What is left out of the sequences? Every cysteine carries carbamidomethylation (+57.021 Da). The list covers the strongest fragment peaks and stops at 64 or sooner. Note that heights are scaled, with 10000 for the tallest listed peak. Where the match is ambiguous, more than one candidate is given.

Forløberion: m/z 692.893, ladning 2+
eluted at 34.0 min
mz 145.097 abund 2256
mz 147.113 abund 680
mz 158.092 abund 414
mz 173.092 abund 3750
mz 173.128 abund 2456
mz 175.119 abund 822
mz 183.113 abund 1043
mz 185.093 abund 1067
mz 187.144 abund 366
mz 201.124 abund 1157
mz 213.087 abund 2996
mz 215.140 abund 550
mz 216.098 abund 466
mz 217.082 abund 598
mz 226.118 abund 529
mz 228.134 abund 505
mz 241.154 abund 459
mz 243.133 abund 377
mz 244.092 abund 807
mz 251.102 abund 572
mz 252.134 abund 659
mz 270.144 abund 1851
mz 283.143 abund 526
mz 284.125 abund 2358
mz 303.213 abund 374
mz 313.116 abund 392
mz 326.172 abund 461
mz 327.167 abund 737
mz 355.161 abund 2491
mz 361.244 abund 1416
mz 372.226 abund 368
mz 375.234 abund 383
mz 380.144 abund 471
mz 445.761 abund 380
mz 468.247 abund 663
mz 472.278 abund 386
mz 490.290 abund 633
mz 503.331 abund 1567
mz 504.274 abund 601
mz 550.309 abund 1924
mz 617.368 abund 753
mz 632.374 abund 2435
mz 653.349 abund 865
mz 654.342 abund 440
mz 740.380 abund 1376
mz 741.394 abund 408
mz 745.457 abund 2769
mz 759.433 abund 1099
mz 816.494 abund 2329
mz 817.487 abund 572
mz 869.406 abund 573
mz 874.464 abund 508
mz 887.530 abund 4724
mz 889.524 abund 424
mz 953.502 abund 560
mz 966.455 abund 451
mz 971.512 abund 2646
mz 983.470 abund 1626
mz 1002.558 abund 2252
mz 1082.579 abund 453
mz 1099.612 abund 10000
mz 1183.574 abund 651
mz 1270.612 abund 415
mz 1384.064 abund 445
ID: TAIPDAAIESIRK
Est. probability: 99%
Alternatives: none found
Modified residues: none
Elemental formula: C60H105N17O20
Share of listed intensity explained: 59%
Bond coverage: 10 of 12
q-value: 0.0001
Source protein: Isocitrate dehydrogenase [NAD] subunit 2, mitochondrial (MMYC01_204388, A0A175W8K1)
Residues: 98-110
Order not shown by the fragments: T1-A2, S10-I11
Ion assignments: y1 at 147.113, y2 at 303.213, y4 at 503.331, y5 at 632.374, y6 at 745.457, y7 at 816.494, y8 at 887.530, y9 at 1002.558, y10 at 1099.612, y10(2+) at 550.309, b2 at 173.092, b11 at 1082.579, a2 at 145.097, internal PD-CO at 185.093, internal PD at 213.087, internal IE-CO at 215.140, internal ES at 217.082, internal IE at 243.133, internal PDA at 284.125, internal IPD at 326.172, internal PDAA at 355.161, internal PDAAI at 468.247
Another precursor seems to contribute: ISSLNESYETLK, 2+, precursor 692.35. Ions: b2 at 201.124, y3 at 361.244, y4 at 490.290, y5 at 653.349, y6 at 740.380, y8 at 983.470, y11 at 1270.612

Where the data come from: organism=Madurella mycetomatis. Experimental condition: strain: MM55; material: mycelia; treatment: iron limitation; time: 7 days; medium: iron-deplete yeast nitrogen base with glucose and glutamine, pH 6.5; extract: SDS lysate, FASP tryptic digest. Peptides were produced with trypsin as the protease. Recorded with HCD fragmentation (instrument: Q Exactive).